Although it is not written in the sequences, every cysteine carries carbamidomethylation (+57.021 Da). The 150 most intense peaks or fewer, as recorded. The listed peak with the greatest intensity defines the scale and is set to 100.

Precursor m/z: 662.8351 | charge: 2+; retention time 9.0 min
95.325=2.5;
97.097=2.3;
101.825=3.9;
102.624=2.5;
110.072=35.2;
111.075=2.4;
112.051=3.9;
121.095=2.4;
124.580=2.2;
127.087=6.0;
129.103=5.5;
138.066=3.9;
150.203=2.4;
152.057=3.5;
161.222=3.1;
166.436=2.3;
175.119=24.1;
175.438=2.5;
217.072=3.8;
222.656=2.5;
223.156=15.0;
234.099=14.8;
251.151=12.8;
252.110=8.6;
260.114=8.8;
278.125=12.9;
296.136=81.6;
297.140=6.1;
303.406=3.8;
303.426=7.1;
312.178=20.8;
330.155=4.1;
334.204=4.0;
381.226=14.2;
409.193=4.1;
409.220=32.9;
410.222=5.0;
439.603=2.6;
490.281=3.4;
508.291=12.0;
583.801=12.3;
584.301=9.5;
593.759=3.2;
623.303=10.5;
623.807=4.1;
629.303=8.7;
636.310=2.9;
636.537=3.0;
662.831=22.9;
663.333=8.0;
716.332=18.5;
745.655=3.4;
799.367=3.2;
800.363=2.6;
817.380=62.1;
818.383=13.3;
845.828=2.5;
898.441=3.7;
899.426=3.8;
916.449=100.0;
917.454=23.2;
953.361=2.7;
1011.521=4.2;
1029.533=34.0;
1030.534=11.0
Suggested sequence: GTHIVTSSTEHR, 99%
Elemental formula: C54H89N19O20
Calculated monoisotopic mass: 1323.6531 Da
Error: +1.9 ppm
Share of listed intensity explained: 81%
Cleavages seen: 8 of 11
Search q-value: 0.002
Measured neutral mass: 1323.656 Da
Residues the ladder does not order: G1-T2, S8-E10
Annotated peaks: [(110.072, "immonium H"), (111.075, "immonium H isotope"), (175.119, "y1"), (223.156, "internal HI-28"), (251.151, "internal HI"), (278.125, "b3-18"), (296.136, "b3"), (297.140, "b3 isotope"), (312.178, "y2"), (381.226, "a4"), (409.193, "y7^2"), (409.220, "b4"), (410.222, "b4 isotope"), (490.281, "b5-18"), (508.291, "b5"), (583.801, "y10^2"), (584.301, "y10^2 isotope"), (629.303, "y5"), (662.831, "prec^2"), (663.333, "prec^2 isotope"), (716.332, "y6"), (799.367, "y7-18"), (817.380, "y7"), (818.383, "y7 isotope"), (898.441, "y8-18"), (899.426, "y8-17"), (916.449, "y8"), (917.454, "y8 isotope"), (1011.521, "y9-18"), (1029.533, "y9"), (1030.534, "y9 isotope")]

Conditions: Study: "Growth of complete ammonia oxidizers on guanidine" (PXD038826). Sample: Candidatus Nitrospira inopinata. Cells lysed in urea/thiourea, reduced with DTT, alkylated with iodoacetamide, trypsin digested, desalted on C18 ZipTips; nanoLC-MS on Q Exactive HF, Orbitrap MS 350-1550 m/z at 120,000 resolution. The enzyme used for digestion was trypsin. The measurements used Q Exactive HF as the mass spectrometer and HCD for fragmentation.